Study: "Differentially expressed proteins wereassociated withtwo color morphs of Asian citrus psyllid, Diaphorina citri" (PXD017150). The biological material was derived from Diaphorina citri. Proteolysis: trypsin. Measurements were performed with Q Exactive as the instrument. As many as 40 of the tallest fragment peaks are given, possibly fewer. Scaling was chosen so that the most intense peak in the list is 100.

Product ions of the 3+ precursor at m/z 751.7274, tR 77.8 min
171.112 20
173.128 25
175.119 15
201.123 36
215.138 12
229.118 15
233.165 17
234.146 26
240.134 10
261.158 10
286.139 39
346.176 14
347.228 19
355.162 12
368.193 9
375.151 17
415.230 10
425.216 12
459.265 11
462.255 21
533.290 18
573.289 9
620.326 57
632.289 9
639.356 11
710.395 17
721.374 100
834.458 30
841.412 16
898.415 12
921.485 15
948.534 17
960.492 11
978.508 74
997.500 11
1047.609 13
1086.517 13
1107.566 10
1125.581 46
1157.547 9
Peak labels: 234.146 [y2+ +SK] | 347.228 [y3+ +L] | 462.255 [y4+ +D] | 533.290 [y5+ +A] | 620.326 [y6+ +S] | 721.374 [y7+ +T] | 834.458 [y8+ +I] | 921.485 [y9+ +S] | 978.508 [y10+ +G] | 1125.581 [y11+ +F] | 171.112 [b2+ +GL] | 286.139 [b3+ +D] | 573.289 [b6+ +LSS] | 960.492 [y10-H2O+] | 1107.566 [y11-H2O+] | 997.500 [b12-H2O+] | 173.128 [internal LS-CO] | 201.123 [internal LS] | 215.138 [internal IT] | 229.118 [internal LD] | 233.165 [internal LF-CO] | 261.158 [internal LF] | 375.151 [internal TSAD]
Putative peptide: GLDLSSIGAGSGLFGSITSADLSK
ID confidence: almost certain, 99%
Mods: none
Chemical formula: C97H161N25O36
Calculated mass: 2252.1536 Da
Backbone bonds with an ion: 13 of 23
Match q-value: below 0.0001
Source protein: Dihydrolipoamide acetyltransferase component of pyruvate dehydrogenase complex (LOC103512808, A0A3Q0J0I9)